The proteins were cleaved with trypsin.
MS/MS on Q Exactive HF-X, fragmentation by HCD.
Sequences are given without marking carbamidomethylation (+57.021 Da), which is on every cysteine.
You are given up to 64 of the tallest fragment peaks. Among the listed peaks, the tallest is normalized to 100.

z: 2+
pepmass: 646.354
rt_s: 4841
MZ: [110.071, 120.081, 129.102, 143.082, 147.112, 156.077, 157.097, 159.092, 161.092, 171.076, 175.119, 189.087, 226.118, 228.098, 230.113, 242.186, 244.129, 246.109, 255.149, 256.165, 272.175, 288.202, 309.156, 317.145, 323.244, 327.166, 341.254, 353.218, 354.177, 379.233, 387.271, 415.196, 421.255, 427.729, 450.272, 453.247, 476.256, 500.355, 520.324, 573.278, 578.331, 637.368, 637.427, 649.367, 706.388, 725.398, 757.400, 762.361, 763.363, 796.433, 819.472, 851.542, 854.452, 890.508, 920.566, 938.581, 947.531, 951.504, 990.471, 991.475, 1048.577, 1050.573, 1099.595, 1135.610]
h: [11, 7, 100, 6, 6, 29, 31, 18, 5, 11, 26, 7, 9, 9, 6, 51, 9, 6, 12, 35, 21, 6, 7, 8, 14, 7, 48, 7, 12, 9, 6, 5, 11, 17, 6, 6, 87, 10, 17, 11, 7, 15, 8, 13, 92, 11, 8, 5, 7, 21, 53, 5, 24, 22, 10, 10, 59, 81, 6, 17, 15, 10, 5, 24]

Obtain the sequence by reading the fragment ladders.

The precursor ion at m/z 646.354 carries charge 2+, so its neutral mass is 1290.693 Da.

Series: y; read from: C-terminus; start: water plus a proton (19.018):
y1 175.119: +156.101 = R
y3 421.255: +246.136 = a gap, perhaps F + V
y4 520.324: +99.069 = V
y5 649.367: +129.043 = E
y6 706.388: +57.021 = G
y7 819.472: +113.084 = L/I
y8 890.508: +71.036 = A
y9 947.531: +57.023 = G
y10 1048.577: +101.046 = T
y11 1135.610: +87.033 = S
From the last y ion to the whole peptide (MH+): 156.09 = a gap, perhaps R, or G + V

The b ladder begins at 1.007 (a proton) and is read from the N-terminus:
b? 157.097: +156.090 = a gap, perhaps R, or G + V
b? 244.129: +87.032 = S

These steps get as far as <gap 156.090>STGALGEV<gap 246.136>R, leaving the gaps open. Read L as L or I.

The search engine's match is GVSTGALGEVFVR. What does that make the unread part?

Gap 156.090 -> GV (156.090)
Gap 246.136 -> FV (246.137)
The whole peptide comes to 1290.693 Da, against 1290.693 measured.

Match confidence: confident, 99%
Annotation: 120.081 = immonium F, 129.102 = a2, 157.097 = b2, 161.092 = int. ST-28, 171.076 = int. ST-18, 175.119 = y1, 189.087 = int. ST, 226.118 = b3-18, 228.098 = int. STG-18, 230.113 = int. TGA, 244.129 = b3, 246.109 = int. STG, 317.145 = int. STGA, 327.166 = b4-18, 421.255 = y3, 520.324 = y4, 649.367 = y5, 706.388 = y6, 819.472 = y7, 890.508 = y8, 947.531 = y9, 1048.577 = y10, 1135.610 = y11